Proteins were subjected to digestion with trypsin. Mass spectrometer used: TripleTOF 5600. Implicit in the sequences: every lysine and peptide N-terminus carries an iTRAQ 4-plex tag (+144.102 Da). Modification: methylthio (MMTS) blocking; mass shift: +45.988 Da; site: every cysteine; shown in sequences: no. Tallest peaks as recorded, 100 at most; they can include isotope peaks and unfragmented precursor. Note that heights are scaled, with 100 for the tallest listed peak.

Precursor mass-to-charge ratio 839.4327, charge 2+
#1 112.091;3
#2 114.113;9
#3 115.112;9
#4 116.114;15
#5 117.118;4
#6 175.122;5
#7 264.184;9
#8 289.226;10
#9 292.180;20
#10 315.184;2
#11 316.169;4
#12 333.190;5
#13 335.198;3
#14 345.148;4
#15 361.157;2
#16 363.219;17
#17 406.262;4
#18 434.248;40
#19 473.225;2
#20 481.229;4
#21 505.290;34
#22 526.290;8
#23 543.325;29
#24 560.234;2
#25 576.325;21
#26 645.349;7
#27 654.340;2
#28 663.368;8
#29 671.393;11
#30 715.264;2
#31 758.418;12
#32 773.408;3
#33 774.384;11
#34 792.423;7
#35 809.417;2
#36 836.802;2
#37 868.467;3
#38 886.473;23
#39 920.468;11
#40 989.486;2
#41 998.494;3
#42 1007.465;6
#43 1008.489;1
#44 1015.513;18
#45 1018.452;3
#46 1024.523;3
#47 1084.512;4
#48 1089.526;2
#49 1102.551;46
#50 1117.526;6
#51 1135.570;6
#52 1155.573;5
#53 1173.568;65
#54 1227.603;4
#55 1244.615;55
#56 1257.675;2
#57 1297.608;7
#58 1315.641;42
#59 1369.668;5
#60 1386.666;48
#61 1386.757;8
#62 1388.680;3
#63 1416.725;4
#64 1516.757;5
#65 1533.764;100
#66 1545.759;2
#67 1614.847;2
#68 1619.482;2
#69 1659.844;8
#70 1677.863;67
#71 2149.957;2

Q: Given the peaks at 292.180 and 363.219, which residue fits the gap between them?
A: For a gap of 71.039, the match is alanine (A), with residue mass 71.037.

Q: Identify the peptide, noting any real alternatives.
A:
1. FAAAASEQSQPIASR, probability 0.99

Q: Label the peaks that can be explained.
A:
ion	m/z
y1	175.122
y3	333.190
y5	543.325
y6	671.393
y7	758.418
y8	886.473
y9	1015.513
y10	1102.551
y11	1173.568
y12	1244.615
y13	1315.641
b1	292.180
b2	363.219
b3	434.248
b4	505.290
b5	576.325
b6	663.368
b8	920.468
b10	1135.570
b13	1416.725
y3-H2O	315.184
y5-NH3	526.290
y8-H2O	868.467
y9-NH3	998.494
y11-H2O	1155.573
y12-NH3	1227.603
y14-NH3	1369.668
b6-H2O	645.349
b7-H2O	774.384
b9-H2O	989.486
b10-H2O	1117.526
a1	264.184
a3	406.262
parent	1677.863
tag reporter	114.113
tag reporter	115.112
tag reporter	116.114
tag reporter	117.118

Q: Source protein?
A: Pyridoxine/pyridoxamine 5'-phosphate oxidase (pdxH, A0A2W1KSV9), residues 136 to 150.

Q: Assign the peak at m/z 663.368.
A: m/z 663.368 corresponds to b6, i.e. the first 6 residues (FAAAAS), charge 1+.

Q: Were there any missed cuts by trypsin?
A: The peptide contains none.

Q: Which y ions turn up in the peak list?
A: y1, y3, y5, y6, y7, y8, y9, y10, y11, y12 and y13.